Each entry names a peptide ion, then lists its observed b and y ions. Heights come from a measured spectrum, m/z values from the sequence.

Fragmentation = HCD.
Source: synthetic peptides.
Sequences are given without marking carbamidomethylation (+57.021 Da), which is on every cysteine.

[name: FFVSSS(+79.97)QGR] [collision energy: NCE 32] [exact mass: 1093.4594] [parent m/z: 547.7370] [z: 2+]
    ProductMz    norm. int.    assignment
-----------------------------------------
      175.119           160            y1
      232.140            60            y2
      295.144           999            b2
      360.199            90            y3
      394.213            30            b3
      400.669            60        y7(2+)
      614.229            40            y5
      701.261           430            y6
      800.330           380            y7
      947.398            70            y8

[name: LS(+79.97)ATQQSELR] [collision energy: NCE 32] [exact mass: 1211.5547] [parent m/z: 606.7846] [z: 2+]
    ProductMz    norm. int.    assignment
-----------------------------------------
      175.119           470            y1
      281.090            80            b2
      288.203           360            y2
      417.246           150            y3
      431.225            90        y7(2+)
      504.278           939            y4
      632.336           999            y5
      760.395           669            y6
      861.442           639            y7
      932.480           340            y8

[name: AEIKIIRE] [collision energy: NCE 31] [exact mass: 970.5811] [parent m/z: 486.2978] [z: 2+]
    ProductMz    norm. int.    assignment
-----------------------------------------
      201.087           500            b2
      304.162            60            y2
      314.171            50            b3
      329.716           220        y5(2+)
      386.258           340        y6(2+)
      412.771            50        b7(2+)
      417.246           280            y3
      442.266            80            b4
      450.779            70        y7(2+)
      530.330           839            y4
      555.350            40            b5
      658.425           999            y5
      771.509           450            y6

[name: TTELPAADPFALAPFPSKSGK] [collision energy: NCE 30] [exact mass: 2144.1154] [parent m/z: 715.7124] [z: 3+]
    ProductMz    norm. int.    assignment
-----------------------------------------
      147.113            10            y1
      203.103           240            b2
      204.134            20            y2
      291.166            70            y3
      332.145           519            b3
      424.237            80        y8(2+)
      445.229            90            b4
      603.346           350            y6
      673.877           180       y13(2+)
      731.390            70       y14(2+)
      750.414            50            y7
      766.909            30       y15(2+)
      799.383            20            b8
      802.428            50       y16(2+)
      847.467           669            y8
      850.954           999       y17(2+)
      907.496            90       y18(2+)
      918.504           340            y9
      972.017            20       y19(2+)
     1031.588           110           y10
     1102.625            80           y11
     1114.542            20           b11
     1249.694            20           y12
     1346.747           290           y13
     1461.774            20           y14

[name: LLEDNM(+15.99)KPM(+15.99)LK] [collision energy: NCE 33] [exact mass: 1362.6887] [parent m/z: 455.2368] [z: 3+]
    ProductMz    norm. int.    assignment
-----------------------------------------
      147.113           270            y1
      227.175           210            b2
      260.197           150            y2
      390.211            50        y6(2+)
      407.232            90            y3
      447.233           190        y7(2+)
      479.239            10        b8(2+)
      504.285           999            y4
      504.746           280        y8(2+)
      569.268           480        y9(2+)
      625.810           340       y10(2+)
      632.380           230            y5
      732.323            20            b6
      779.415            60            y6
      893.458            60            y7
     1008.485           100            y8
     1137.528            20            y9

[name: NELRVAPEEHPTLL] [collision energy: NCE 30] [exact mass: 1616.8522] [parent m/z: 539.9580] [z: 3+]
    ProductMz    norm. int.    assignment
-----------------------------------------
      132.102           999            y1
      244.093           170            b2
      245.186           170            y2
      257.143           120        b4(2+)
      306.677           130        b5(2+)
      342.195           110        b6(2+)
      390.722            90        b7(2+)
      443.286           270            y4
      468.245           230        y8(2+)
      503.764            20        y9(2+)
      513.278           180            b4
      588.294           470       b10(2+)
      612.346           250            b5
      631.349            90       y11(2+)
      636.820            70       b11(2+)
      683.383           370            b6
      687.344           619       b12(2+)
      709.388            60            y6
      743.886           280       b13(2+)
      752.412           140       y13(2+)
      780.436           150            b7
      838.430            60            y7
      909.479            60            b8
      935.483           380            y8
     1006.520            20            y9
     1038.521           150            b9
     1175.580           130           b10

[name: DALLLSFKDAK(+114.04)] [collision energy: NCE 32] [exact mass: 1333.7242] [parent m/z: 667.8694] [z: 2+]
    ProductMz    norm. int.    assignment
-----------------------------------------
      187.071           340            b2
      261.156           140            y1
      300.155           999            b3
      332.193            90            y2
      413.239           300            b4
      447.220           100            y3
      518.295            20        y8(2+)
      526.324            40            b5
      575.315           170            y4
      613.356            20            b6
      722.383           200            y5
      809.415           709            y6
      888.519            10            b8
      922.499           679            y7
     1003.546            50            b9
     1035.583           280            y8
     1074.583            30           b10
     1148.667            20            y9